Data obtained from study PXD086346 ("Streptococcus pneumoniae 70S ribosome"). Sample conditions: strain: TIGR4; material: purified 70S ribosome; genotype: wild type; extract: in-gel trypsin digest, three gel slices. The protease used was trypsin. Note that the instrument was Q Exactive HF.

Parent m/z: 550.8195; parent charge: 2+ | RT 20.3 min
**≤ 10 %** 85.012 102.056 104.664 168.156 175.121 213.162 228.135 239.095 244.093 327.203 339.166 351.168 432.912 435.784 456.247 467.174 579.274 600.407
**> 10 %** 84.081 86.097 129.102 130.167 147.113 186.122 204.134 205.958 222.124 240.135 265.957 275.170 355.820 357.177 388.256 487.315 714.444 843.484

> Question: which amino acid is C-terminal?
Lysine (K).

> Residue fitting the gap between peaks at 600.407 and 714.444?
The peaks are 114.037 apart, matching asparagine (N) with residue mass 114.043.

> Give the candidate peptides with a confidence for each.
1) EKENLVIAGK - 90%
2) EKENVIIAGK - 10%
Another sequence also explains some of the peaks.

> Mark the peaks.
| m/z | ion |
|---|---|
| 84.08 | imm(K-NH3) |
| 86.10 | imm(L/I) |
| 102.06 | a1 |
| 129.10 | y1-H2O |
| 147.11 | y1 |
| 186.12 | y2-H2O |
| 204.13 | y2 |
| 228.14 | NL internal |
| 240.14 | b2-H2O |
| 244.09 | EN internal |
| 275.17 | y3 |
| 327.20 | NLV internal |
| 339.17 | ENL-H2O internal |
| 357.18 | ENL internal |
| 388.26 | y4 |
| 456.25 | ENLV internal |
| 487.32 | y5 |
| 600.41 | y6 |
| 714.44 | y7 |
| 843.48 | y8 |

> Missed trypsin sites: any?
missed=1; after K2.

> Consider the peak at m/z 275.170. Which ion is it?
The m/z 275.170 peak is y3, meaning the last 3 residues (AGK), charge 1+.

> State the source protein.
Choline transporter (proWX, A0A0H2URM9), residues 233 to 242.